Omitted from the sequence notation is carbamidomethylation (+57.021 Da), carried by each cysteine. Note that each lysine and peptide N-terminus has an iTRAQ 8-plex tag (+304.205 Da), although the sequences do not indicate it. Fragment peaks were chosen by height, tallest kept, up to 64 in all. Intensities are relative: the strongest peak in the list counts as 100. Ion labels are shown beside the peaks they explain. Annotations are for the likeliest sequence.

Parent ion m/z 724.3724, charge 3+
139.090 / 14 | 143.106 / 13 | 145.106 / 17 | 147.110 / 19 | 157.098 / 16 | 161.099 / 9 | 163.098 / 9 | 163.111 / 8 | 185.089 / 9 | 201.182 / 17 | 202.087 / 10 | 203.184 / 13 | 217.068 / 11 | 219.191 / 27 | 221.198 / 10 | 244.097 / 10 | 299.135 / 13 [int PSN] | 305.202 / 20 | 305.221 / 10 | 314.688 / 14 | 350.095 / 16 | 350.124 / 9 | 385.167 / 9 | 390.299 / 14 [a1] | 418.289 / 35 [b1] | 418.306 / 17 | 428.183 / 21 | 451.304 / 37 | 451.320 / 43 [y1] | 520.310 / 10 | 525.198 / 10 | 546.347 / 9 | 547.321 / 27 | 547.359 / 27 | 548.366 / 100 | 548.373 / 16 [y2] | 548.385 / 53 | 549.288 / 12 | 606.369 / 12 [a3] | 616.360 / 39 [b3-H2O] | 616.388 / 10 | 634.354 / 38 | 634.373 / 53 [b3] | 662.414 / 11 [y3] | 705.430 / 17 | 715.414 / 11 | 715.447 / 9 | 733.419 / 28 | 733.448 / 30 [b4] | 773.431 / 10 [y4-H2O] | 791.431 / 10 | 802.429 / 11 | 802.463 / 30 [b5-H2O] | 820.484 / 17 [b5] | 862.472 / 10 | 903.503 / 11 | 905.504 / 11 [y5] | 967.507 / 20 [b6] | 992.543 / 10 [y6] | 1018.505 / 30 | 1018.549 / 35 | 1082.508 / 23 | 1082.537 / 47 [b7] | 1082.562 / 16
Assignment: LESVSM[+15.9949]DPSNENPK (0.99)
Mods: oxidation on M6 | Calculated monoisotopic mass: 2170.1037 Da | Error: -3.8 ppm | Share of listed intensity explained: 32% | Bond coverage: 11 of 13 | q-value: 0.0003 | Neutral mass: 2170.095 Da | Order not fixed by the main ion series: E2-S3, N10-E11

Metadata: Taxonomy: Felis catus. Digestion of the proteins employed trypsin. Measured on TripleTOF 5600.